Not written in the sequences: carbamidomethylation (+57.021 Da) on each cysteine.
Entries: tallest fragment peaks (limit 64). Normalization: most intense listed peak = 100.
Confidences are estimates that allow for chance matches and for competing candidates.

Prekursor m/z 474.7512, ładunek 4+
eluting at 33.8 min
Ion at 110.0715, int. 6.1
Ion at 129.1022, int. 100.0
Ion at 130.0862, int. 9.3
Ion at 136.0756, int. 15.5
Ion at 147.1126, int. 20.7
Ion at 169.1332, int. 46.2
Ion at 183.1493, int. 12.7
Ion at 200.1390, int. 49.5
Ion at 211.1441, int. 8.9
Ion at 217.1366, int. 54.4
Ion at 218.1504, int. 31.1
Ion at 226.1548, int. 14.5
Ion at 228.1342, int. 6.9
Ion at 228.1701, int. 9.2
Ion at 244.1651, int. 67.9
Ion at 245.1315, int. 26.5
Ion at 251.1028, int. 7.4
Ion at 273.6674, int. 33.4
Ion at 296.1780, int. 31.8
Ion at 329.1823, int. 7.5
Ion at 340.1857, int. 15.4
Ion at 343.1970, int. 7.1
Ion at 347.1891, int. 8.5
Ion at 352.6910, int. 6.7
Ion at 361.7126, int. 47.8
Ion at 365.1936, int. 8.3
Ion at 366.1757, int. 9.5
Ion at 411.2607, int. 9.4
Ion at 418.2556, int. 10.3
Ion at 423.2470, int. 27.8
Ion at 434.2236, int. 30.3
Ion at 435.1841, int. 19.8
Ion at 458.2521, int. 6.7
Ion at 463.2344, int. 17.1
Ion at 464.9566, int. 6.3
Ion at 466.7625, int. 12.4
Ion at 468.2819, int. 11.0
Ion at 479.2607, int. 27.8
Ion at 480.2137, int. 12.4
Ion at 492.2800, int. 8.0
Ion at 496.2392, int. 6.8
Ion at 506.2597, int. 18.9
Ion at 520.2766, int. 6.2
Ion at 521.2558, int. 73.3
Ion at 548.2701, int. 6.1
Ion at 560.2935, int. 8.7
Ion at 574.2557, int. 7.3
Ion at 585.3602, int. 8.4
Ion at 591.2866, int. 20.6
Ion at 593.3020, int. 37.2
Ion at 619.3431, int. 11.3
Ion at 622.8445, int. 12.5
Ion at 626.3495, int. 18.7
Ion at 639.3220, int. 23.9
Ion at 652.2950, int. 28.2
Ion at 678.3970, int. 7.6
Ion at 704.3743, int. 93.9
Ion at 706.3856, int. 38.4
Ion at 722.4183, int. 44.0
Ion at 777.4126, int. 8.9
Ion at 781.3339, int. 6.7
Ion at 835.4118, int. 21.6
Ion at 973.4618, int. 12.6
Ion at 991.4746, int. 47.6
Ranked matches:
1. VKDYISAKPLEMSSEAK (99%)
Chemical formula: C83H138N20O28S | Mass error: +2.5 ppm | Backbone bonds with an ion: 13 of 16 | Protein match: StAR-related lipid transfer protein 7, mitochondrial (STARD7, Q9NQZ5) | Location: 332-348 | Residues the ladder does not order: V1-K2, S6-A7, P9-L10
Fragment ions: [(129.1022, "y1-H2O"), (130.0862, "y1-NH3"), (136.0756, "Imm-Y"), (147.1126, "y1"), (200.1390, "y2-H2O"), (211.1441, "b2-NH3"), (218.1504, "y2"), (228.1701, "b2"), (329.1823, "y3-H2O"), (340.1857, "internal PLE"), (343.1970, "b3"), (347.1891, "y3"), (434.2236, "y4"), (468.2819, "internal KPLE"), (496.2392, "y9(2+)"), (506.2597, "b4"), (520.2766, "internal KDYI"), (521.2558, "y5"), (560.2935, "y10(2+)"), (619.3431, "b5"), (622.8445, "b11(2+)"), (639.3220, "y12(2+)"), (652.2950, "y6"), (777.4126, "b7"), (781.3339, "y7"), (973.4618, "y9-H2O"), (991.4746, "y9")]

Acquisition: Source species: Homo sapiens. Proteolysis: trypsin. Fragmentation was done with HCD.